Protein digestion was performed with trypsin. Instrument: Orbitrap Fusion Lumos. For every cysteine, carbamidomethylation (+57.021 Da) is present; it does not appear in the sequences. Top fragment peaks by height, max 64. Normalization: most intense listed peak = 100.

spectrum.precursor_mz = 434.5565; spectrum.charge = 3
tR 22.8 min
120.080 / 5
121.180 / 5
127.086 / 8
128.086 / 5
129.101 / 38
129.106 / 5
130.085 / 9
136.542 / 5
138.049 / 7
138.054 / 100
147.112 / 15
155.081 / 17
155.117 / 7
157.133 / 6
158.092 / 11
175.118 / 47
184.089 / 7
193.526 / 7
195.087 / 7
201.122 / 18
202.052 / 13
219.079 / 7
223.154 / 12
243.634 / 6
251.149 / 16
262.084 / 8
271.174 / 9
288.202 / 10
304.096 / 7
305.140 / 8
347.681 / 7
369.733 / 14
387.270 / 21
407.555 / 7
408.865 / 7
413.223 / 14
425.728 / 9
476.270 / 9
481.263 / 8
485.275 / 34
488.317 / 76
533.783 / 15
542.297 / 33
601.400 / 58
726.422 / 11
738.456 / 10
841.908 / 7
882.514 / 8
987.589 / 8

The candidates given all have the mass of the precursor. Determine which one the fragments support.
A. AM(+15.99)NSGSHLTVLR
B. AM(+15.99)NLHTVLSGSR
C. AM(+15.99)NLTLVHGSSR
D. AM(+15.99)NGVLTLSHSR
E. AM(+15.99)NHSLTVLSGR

AM(+15.99)NSGSHLTVLR, choice A. Counting the matched b and y ions gives 11 for A, 4 for B, 4 for C, 4 for D and 4 for E.

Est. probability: 99%
Fragment ions: b2-CH4SO+ at 155.081; y1-NH3+ at 158.092; y1+ at 175.118; TV internal at 201.122; b2+ at 219.079; HL-CO internal at 223.154; HL internal at 251.149; M(+15.99)N internal at 262.084; y2-NH3+ at 271.174; y2+ at 288.202; y6++ at 369.733; y3+ at 387.270; precursor-CH4SO+++ at 413.223; y9-H2O++ at 476.270; y9++ at 485.275; y4+ at 488.317; y10-NH3++ at 533.783; y10++ at 542.297; y5+ at 601.400; y6+ at 738.456; y8+ at 882.514